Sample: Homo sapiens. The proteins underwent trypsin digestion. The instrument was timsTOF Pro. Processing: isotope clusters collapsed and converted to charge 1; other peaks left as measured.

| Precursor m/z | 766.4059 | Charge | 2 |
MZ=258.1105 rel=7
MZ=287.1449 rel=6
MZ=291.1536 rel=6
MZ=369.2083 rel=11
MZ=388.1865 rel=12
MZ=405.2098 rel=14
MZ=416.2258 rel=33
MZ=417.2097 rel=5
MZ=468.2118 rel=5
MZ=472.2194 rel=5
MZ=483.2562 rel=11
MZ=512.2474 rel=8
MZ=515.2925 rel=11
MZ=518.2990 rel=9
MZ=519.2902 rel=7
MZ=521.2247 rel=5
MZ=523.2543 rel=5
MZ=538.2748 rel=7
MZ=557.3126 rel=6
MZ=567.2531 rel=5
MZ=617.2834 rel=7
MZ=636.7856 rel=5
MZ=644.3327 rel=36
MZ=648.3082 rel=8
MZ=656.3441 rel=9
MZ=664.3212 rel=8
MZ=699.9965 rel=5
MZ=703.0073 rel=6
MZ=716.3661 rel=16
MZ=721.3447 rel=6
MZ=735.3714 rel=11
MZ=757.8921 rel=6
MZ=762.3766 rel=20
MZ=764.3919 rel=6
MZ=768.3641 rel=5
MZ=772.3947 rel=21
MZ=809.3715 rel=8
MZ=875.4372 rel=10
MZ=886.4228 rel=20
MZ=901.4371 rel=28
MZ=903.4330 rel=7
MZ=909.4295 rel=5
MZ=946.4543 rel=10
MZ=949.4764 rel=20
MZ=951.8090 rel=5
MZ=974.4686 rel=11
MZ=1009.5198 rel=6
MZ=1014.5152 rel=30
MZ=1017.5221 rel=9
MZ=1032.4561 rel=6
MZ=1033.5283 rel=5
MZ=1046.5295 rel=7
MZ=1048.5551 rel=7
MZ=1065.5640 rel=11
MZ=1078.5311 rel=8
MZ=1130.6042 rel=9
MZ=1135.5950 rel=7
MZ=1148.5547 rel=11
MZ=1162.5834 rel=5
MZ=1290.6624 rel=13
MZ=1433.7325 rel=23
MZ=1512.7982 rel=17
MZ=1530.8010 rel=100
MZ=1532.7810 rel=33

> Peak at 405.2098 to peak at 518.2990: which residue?
The spacing comes out at 113.0892. That corresponds to leucine or isoleucine (L/I), residue mass 113.0841.

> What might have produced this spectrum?
IQYLLEQEVPGSR
Posterior probability: 99%

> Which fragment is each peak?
{"y4": 416.23, "y5": 515.29, "y6": 644.33, "y7": 772.39, "y8": 901.44, "y9": 1014.52, "y11": 1290.66, "b3": 405.21, "b4": 518.30, "b8": 1017.52, "b3-NH3": 388.19, "precursor-NH3++": 757.89}